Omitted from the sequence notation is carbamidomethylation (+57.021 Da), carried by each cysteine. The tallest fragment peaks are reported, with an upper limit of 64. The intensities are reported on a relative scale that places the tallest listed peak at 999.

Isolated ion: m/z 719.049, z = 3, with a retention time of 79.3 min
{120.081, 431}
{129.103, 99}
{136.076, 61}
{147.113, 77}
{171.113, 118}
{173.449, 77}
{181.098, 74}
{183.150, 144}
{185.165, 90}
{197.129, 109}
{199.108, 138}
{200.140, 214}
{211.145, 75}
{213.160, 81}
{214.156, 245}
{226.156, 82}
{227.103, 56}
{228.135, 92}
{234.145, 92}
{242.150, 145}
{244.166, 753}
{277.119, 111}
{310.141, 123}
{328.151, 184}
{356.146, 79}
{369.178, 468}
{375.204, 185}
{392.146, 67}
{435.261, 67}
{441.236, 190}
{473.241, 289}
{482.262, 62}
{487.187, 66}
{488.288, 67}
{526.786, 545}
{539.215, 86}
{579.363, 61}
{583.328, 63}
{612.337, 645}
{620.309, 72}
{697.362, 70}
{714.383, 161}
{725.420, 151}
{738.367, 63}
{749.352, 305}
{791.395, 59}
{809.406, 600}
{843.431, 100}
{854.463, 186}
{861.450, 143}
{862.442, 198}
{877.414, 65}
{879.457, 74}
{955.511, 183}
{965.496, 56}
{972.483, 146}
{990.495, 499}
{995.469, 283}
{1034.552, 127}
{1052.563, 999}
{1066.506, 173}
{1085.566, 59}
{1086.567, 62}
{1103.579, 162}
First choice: QLPIFDFEIPTELPGVDPK
Certainty: 0.99
Modified residues: none | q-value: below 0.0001 | Precursor neutral mass: 2154.125 Da | Order taken from the database: Q1-L2, P3-D6, P14-D17
Ions assigned:
{120.081, 431} "imm(F)"
{129.103, 99} "y1-H2O"
{136.076, 61} "?"
{147.113, 77} "y1"
{171.113, 118} "int PT-CO"
{173.449, 77} "?"
{181.098, 74} "int PT-H2O"
{183.150, 144} "int LP-CO"
{185.165, 90} "?"
{197.129, 109} "?"
{199.108, 138} "int PT"
{200.140, 214} "?"
{211.145, 75} "int LP"
{213.160, 81} "?"
{214.156, 245} "a2"
{226.156, 82} "y2-H2O"
{227.103, 56} "?"
{228.135, 92} "?"
{234.145, 92} "?"
{242.150, 145} "b2"
{244.166, 753} "y2"
{277.119, 111} "int FE"
{310.141, 123} "int PTE-H2O"
{328.151, 184} "int PTE"
{356.146, 79} "?"
{369.178, 468} "int PGVD"
{375.204, 185} "?"
{392.146, 67} "int DFE"
{435.261, 67} "b4-NH3"
{441.236, 190} "y4-NH3"
{473.241, 289} "int PIFD"
{482.262, 62} "?"
{487.187, 66} "?"
{488.288, 67} "?"
{526.786, 545} "y10 2+"
{539.215, 86} "int FDFE"
{579.363, 61} "?"
{583.328, 63} "y11 2+"
{612.337, 645} "y6"
{620.309, 72} "int PIFDF"
{697.362, 70} "b6-NH3"
{714.383, 161} "b6"
{725.420, 151} "y7"
{738.367, 63} "?"
{749.352, 305} "int PIFDFE"
{791.395, 59} "?"
{809.406, 600} "?"
{843.431, 100} "?"
{854.463, 186} "y8"
{861.450, 143} "b7"
{862.442, 198} "?"
{877.414, 65} "?"
{879.457, 74} "?"
{955.511, 183} "y9"
{965.496, 56} "?"
{972.483, 146} "b8-H2O"
{990.495, 499} "b8"
{995.469, 283} "?"
{1034.552, 127} "y10-H2O"
{1052.563, 999} "y10"
{1066.506, 173} "?"
{1085.566, 59} "b9-H2O"
{1086.567, 62} "b9-H2O iso1"
{1103.579, 162} "b9"

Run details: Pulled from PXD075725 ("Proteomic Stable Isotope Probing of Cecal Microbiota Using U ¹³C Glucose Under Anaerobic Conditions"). Proteomic stable isotope probing was used to identify active members of mouse cecal microbiota that assimilate carbon from glucose. Cecal microbiota were incubated anaerobically in deoxygenated M9 medium with 100% U-13C glucose, and proteins were analysed by metaproteomics to measure 13C incorporation. Experimental condition: organism: mouse cecal microbiota; treatment: 100% U-13C glucose labelling; medium: deoxygenated M9 medium with 0.3 g/L sodium thioglycolate; setting: anaerobic incubation. The enzyme used for digestion was trypsin. Tandem mass spectra were obtained on Orbitrap Fusion Lumos by means of HCD fragmentation.